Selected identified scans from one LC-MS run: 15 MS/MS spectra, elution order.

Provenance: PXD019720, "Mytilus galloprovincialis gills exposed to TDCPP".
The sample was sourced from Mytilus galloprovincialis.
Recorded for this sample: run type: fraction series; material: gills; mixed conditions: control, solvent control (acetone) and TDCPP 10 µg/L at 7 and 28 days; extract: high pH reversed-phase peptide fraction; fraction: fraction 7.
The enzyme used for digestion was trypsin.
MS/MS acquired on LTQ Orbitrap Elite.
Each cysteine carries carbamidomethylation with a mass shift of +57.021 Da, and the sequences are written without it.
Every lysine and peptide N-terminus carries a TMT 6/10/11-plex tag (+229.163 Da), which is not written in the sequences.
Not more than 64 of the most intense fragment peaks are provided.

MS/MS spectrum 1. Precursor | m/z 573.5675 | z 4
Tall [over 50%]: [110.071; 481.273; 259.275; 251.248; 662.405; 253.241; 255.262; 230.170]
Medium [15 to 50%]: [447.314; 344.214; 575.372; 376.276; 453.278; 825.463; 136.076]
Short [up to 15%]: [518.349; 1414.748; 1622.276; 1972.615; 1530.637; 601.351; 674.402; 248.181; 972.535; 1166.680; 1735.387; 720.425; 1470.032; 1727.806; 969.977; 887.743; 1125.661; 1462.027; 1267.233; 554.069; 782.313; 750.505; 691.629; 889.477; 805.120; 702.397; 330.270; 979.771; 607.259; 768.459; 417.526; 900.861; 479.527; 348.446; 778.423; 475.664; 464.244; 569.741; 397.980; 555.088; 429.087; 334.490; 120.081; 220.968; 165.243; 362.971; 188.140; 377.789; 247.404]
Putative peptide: NHHTDKQFYSGAAK (99%)
Modifications: only the fixed ones
Theoretical neutral mass: 2290.2427 Da
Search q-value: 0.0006
Stretches of unproven order: H3-Q7
Annotated peaks:
  376.276 y1
  447.314 y2
  518.349 y3
  575.372 y4
  662.405 y5
  825.463 y6
  972.535 y7
  344.214 b1
  481.273 b2
  720.425 y9-H2O(2+)
  778.423 y10-NH3(2+)
  464.244 b2-NH3
  453.278 a2
  601.351 int. DKQ
  702.397 int. TDKQ
  110.071 immonium H
  120.081 immonium F
  136.076 immonium Y
  230.170 whole tag

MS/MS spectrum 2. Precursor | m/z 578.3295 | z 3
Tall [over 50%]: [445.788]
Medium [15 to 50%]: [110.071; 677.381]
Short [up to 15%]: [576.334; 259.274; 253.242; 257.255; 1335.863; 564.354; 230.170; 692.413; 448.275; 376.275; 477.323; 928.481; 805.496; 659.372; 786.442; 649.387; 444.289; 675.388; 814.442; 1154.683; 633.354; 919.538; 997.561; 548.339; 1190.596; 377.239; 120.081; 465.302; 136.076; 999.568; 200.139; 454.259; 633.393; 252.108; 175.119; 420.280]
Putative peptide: FAQTHNLQSTK (99%)
Modifications: only the fixed ones
Theoretical neutral mass: 1731.9674 Da
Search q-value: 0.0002
Stretches of unproven order: none
Annotated peaks:
  376.275 y1
  477.323 y2
  564.354 y3
  692.413 y4
  805.496 y5
  919.538 y6
  377.239 b1
  448.275 b2
  576.334 b3
  677.381 b4
  814.442 b5
  928.481 b6
  675.388 y4-NH3
  659.372 b4-H2O
  420.280 a2
  548.339 a3
  649.387 a4
  786.442 a5
  110.071 immonium H
  120.081 immonium F
  230.170 whole tag

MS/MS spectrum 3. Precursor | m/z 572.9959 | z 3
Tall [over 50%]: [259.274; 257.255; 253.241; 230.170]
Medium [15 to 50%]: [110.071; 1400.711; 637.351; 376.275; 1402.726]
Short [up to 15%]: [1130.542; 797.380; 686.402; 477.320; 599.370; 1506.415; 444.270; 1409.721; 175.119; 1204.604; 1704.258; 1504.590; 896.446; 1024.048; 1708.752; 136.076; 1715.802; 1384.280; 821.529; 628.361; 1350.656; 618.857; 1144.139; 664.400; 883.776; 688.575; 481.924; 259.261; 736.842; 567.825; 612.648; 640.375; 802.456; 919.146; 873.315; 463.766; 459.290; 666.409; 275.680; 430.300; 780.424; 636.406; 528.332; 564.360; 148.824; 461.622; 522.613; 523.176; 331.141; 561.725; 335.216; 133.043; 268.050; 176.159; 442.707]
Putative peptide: KYAVCCTK (90%)
Modifications: only the fixed ones
Theoretical neutral mass: 1715.9671 Da
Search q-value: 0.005
Stretches of unproven order: Y2-A3
Annotated peaks:
  376.275 y1
  477.320 y2
  637.351 y3
  797.380 y4
  896.446 y5
  1130.542 y7
  821.529 b3
  133.043 immonium C(cam)
  136.076 immonium Y
  230.170 whole tag

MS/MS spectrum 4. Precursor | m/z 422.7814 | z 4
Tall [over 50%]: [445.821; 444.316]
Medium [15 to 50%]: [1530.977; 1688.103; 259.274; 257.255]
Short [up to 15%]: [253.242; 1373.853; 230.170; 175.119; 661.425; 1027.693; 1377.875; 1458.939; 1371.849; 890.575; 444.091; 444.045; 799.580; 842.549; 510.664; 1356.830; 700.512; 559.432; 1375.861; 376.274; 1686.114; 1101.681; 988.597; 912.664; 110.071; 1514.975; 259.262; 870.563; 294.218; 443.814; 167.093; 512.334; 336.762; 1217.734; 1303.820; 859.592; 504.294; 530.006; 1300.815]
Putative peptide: KIVLDKER (90%)
Modifications: only the fixed ones
Theoretical neutral mass: 1687.0965 Da
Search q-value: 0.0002
Stretches of unproven order: K6-E7
Annotated peaks:
  175.119 y1
  661.425 y3
  988.597 y6
  1101.681 y7
  294.218 b1(2+)
  700.512 b2
  799.580 b3
  912.664 b4
  1027.693 b5
  559.432 a1
  1688.103 p
  230.170 whole tag

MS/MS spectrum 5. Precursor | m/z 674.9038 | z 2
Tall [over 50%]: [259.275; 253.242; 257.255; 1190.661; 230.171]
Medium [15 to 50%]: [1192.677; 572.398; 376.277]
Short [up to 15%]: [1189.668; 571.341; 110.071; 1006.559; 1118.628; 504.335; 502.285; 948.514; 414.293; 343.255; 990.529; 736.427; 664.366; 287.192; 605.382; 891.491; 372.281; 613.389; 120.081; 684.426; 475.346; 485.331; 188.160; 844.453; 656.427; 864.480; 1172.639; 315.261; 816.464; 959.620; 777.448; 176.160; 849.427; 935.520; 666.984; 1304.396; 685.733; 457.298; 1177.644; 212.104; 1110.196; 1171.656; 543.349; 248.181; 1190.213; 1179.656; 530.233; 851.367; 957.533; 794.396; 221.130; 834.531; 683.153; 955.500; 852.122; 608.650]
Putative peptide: LAAQMTQK (90%)
Modifications: only the fixed ones
Theoretical neutral mass: 1347.7950 Da
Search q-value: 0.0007
Stretches of unproven order: none
Annotated peaks:
  376.277 y1
  504.335 y2
  605.382 y3
  736.427 y4
  864.480 y5
  935.520 y6
  1006.559 y7
  343.255 b1
  414.293 b2
  485.331 b3
  613.389 b4
  315.261 a1
  230.171 whole tag

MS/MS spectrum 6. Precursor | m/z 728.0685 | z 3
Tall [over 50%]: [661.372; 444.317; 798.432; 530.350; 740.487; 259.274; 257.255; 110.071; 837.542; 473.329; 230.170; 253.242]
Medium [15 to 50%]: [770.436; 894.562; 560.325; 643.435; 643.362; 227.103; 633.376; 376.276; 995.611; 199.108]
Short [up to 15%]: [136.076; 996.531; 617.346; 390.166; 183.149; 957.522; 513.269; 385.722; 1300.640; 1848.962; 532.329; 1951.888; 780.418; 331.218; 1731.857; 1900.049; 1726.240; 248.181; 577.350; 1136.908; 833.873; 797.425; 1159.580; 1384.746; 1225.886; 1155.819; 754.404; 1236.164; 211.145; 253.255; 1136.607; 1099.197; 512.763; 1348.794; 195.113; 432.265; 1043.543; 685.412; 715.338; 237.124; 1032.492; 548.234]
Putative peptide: TTQTHPEYTGPPLGPK (99%)
Modifications: only the fixed ones
Theoretical neutral mass: 2181.1836 Da
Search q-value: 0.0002
Stretches of unproven order: P6-E7
Annotated peaks:
  376.276 y1
  473.329 y2
  530.350 y3
  643.435 y4
  740.487 y5
  837.542 y6
  894.562 y7
  995.611 y8
  331.218 b1
  432.265 b2
  560.325 b3
  661.372 b4
  798.432 b5
  512.763 b7(2+)
  643.362 b4-H2O
  780.418 b5-H2O
  532.329 a3
  633.376 a4
  770.436 a5
  183.149 int. PL-CO
  195.113 int. PP
  199.108 int. PE-CO
  211.145 int. PL
  227.103 int. PE
  390.166 int. PEY
  548.234 int. PEYTG
  110.071 immonium H
  136.076 immonium Y
  230.170 whole tag

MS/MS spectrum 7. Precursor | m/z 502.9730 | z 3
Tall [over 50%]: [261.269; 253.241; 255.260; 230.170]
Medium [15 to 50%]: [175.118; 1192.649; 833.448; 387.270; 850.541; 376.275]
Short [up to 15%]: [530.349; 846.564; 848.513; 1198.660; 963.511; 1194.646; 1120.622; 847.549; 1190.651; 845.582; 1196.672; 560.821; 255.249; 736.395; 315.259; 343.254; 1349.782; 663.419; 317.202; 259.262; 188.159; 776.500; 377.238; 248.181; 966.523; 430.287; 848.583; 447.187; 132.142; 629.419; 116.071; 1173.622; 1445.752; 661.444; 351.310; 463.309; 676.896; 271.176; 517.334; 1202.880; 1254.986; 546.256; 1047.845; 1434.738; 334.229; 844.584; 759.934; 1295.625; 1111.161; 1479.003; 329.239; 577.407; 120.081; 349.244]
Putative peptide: SKPFSDVIR (90%)
Modifications: only the fixed ones
Theoretical neutral mass: 1505.8972 Da
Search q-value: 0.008
Stretches of unproven order: F4-D6, V7-I8
Annotated peaks:
  175.118 y1
  387.270 y3
  736.395 y6
  833.448 y7
  317.202 b1
  560.821 b6(2+)
  271.176 y2-NH3
  120.081 immonium F
  230.170 whole tag

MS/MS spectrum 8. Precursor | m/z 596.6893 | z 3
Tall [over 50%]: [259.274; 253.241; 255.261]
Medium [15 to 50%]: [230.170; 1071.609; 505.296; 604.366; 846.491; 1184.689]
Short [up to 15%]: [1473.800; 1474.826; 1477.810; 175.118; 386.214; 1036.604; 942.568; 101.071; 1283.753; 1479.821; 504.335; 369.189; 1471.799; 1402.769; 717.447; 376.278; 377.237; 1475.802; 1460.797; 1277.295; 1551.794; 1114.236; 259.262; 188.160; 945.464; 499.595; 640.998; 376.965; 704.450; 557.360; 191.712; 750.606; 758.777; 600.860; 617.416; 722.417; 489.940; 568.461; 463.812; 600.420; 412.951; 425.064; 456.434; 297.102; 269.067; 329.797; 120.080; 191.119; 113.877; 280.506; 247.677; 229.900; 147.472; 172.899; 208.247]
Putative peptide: FQVLEAQKPNR (99%)
Modifications: only the fixed ones
Theoretical neutral mass: 1787.0459 Da
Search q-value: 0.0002
Stretches of unproven order: A6-K8, P9-N10
Annotated peaks:
  175.118 y1
  386.214 y3
  942.568 y6
  1071.609 y7
  1184.689 y8
  1283.753 y9
  377.237 b1
  505.296 b2
  604.366 b3
  717.447 b4
  846.491 b5
  369.189 y3-NH3
  557.360 int. AQK
  101.071 immonium Q
  120.080 immonium F
  230.170 whole tag

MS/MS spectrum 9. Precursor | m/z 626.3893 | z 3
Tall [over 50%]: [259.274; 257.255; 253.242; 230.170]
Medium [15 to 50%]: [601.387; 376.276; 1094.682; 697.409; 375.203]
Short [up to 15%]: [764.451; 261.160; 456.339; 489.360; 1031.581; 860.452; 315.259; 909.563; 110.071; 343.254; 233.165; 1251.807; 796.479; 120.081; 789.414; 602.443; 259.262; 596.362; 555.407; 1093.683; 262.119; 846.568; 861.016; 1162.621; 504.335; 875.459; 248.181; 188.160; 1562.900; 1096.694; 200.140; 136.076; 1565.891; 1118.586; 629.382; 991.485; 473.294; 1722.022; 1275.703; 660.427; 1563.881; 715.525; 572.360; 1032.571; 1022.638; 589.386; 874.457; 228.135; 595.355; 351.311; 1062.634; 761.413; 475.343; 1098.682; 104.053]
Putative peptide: NNKTDMLILK (90%)
Modifications: only the fixed ones
Theoretical neutral mass: 1876.1424 Da
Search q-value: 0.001
Stretches of unproven order: N1-K3, T4-D5
Annotated peaks:
  376.276 y1
  489.360 y2
  602.443 y3
  715.525 y4
  846.568 y5
  1062.634 y7
  1031.581 b5
  1162.621 b6
  1275.703 b7
  104.053 immonium M
  230.170 whole tag

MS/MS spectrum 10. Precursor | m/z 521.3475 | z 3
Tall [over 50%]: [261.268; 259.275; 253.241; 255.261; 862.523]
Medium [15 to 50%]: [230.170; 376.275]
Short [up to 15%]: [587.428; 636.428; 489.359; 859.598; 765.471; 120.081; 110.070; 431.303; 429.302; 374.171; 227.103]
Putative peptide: KIPEFLK (99%)
Modifications: only the fixed ones
Theoretical neutral mass: 1561.0212 Da
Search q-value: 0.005
Stretches of unproven order: none
Annotated peaks:
  376.275 y1
  489.359 y2
  636.428 y3
  765.471 y4
  862.523 y5
  587.428 b1
  374.171 int. PEF
  120.081 immonium F
  230.170 whole tag

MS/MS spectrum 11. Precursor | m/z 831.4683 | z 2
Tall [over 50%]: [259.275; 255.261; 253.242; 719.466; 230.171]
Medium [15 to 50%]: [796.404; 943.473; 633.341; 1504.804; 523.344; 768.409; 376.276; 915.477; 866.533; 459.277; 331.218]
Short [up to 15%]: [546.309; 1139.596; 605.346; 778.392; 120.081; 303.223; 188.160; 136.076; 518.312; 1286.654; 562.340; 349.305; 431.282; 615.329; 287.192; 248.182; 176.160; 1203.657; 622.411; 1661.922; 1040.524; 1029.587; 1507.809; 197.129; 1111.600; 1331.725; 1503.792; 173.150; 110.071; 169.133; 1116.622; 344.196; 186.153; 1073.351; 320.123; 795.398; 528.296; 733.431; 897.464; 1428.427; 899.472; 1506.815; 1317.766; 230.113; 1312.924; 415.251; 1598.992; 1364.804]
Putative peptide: TQSSYFPVFK (99%)
Modifications: only the fixed ones
Theoretical neutral mass: 1660.9230 Da
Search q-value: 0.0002
Stretches of unproven order: none
Annotated peaks:
  376.276 y1
  523.344 y2
  622.411 y3
  719.466 y4
  866.533 y5
  1116.622 y7
  1203.657 y8
  1331.725 y9
  331.218 b1
  459.277 b2
  546.309 b3
  633.341 b4
  796.404 b5
  943.473 b6
  1040.524 b7
  1139.596 b8
  1286.654 b9
  528.296 b3-H2O
  615.329 b4-H2O
  778.392 b5-H2O
  303.223 a1
  431.282 a2
  518.312 a3
  605.346 a4
  768.409 a5
  915.477 a6
  1111.600 a8
  1661.922 p
  169.133 int. PV-CO
  197.129 int. PV
  344.196 int. FPV
  120.081 immonium F
  136.076 immonium Y
  230.171 whole tag

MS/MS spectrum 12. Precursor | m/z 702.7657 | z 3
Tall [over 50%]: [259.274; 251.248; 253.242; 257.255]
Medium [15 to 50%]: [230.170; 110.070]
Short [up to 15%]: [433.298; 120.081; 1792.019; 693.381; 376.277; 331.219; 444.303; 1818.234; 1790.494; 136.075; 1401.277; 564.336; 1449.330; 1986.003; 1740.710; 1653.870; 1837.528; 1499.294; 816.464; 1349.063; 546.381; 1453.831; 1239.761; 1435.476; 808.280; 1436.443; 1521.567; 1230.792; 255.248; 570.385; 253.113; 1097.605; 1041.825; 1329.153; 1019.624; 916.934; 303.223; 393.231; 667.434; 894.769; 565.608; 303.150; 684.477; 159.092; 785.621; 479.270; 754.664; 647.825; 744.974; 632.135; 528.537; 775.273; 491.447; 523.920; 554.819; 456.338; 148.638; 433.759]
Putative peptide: TILGKLESLEMGK (90%)
Modifications: only the fixed ones
Theoretical neutral mass: 2105.2738 Da
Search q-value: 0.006
Stretches of unproven order: L3-L9
Annotated peaks:
  376.277 y1
  433.298 y2
  564.336 y3
  693.381 y4
  331.219 b1
  444.303 b2
  303.223 a1
  230.170 whole tag

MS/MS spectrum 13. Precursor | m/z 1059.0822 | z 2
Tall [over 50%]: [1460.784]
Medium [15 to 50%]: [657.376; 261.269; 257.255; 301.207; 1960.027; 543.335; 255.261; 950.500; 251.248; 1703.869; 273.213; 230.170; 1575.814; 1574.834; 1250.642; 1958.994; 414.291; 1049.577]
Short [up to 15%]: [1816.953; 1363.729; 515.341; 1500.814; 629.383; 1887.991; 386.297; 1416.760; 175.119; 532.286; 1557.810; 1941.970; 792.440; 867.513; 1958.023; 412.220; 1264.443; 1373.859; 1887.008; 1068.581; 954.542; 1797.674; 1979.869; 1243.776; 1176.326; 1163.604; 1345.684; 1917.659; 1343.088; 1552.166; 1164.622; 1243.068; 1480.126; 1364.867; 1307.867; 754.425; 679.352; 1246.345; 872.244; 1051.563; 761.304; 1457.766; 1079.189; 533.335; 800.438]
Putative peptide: ALENPLSNVGTLFGAAGTR (99%)
Modifications: only the fixed ones
Theoretical neutral mass: 2116.1480 Da
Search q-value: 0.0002
Stretches of unproven order: G10-T11, G14-T18
Annotated peaks:
  175.119 y1
  532.286 y6
  679.352 y7
  792.440 y8
  950.500 y10
  1049.577 y11
  1163.604 y12
  1250.642 y13
  1363.729 y14
  1460.784 y15
  1574.834 y16
  1703.869 y17
  1816.953 y18
  301.207 b1
  414.291 b2
  543.335 b3
  657.376 b4
  754.425 b5
  867.513 b6
  954.542 b7
  1068.581 b8
  1557.810 y16-NH3
  1051.563 b8-NH3
  273.213 a1
  386.297 a2
  515.341 a3
  629.383 a4
  412.220 int. NPLS
  230.170 whole tag

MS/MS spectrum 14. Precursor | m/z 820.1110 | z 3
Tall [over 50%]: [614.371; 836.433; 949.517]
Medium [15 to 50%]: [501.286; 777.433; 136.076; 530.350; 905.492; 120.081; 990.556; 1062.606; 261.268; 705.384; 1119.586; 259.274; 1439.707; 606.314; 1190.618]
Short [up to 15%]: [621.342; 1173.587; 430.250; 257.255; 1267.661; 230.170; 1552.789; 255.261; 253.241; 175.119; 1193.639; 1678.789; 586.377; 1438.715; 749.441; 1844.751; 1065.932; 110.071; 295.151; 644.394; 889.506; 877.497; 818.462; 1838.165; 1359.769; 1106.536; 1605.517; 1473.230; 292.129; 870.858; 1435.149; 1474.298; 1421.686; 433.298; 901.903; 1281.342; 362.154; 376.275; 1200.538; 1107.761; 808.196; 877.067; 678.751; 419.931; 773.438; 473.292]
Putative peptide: EVYTNLIMFTMLENPGK (99%)
Modifications: only the fixed ones
Theoretical neutral mass: 2457.3053 Da
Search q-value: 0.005
Stretches of unproven order: E1-Y3, T4-N5, F9-L12
Annotated peaks:
  376.275 y1
  433.298 y2
  530.350 y3
  644.394 y4
  773.438 y5
  621.342 b3
  836.433 b5
  949.517 b6
  1062.606 b7
  1193.639 b8
  120.081 immonium F
  136.076 immonium Y
  230.170 whole tag
Likely interfering peptide: AEALYQLGDFETALVFFHR, 3+, precursor 819.43. Ions: y1 175.119, b2 430.250, b3 501.286, y4 606.314, b4 614.371, y5 705.384, b5 777.433, y6 818.462, y7 889.506, b6 905.492, y8 990.556, y9 1119.586, b9 1190.618, y12 1438.715

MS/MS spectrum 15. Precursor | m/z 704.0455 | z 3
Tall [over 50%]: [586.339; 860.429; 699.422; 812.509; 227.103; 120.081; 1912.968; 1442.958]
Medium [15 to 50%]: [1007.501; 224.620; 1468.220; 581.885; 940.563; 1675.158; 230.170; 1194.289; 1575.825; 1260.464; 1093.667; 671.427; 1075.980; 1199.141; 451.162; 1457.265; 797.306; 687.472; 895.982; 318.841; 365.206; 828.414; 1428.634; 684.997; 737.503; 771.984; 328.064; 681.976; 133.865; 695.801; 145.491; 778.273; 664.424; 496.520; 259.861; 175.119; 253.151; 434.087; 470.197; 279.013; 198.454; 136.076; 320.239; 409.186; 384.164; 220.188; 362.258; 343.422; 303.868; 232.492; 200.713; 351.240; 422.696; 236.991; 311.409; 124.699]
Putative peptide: VQELLQYFPEMISQR (99%)
Modifications: only the fixed ones
Theoretical neutral mass: 2109.1132 Da
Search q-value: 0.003
Stretches of unproven order: V1-E3, P9-Q14
Annotated peaks:
  175.119 y1
  860.429 y7
  1007.501 y8
  586.339 b3
  699.422 b4
  812.509 b5
  940.563 b6
  671.427 a4
  120.081 immonium F
  136.076 immonium Y
  230.170 whole tag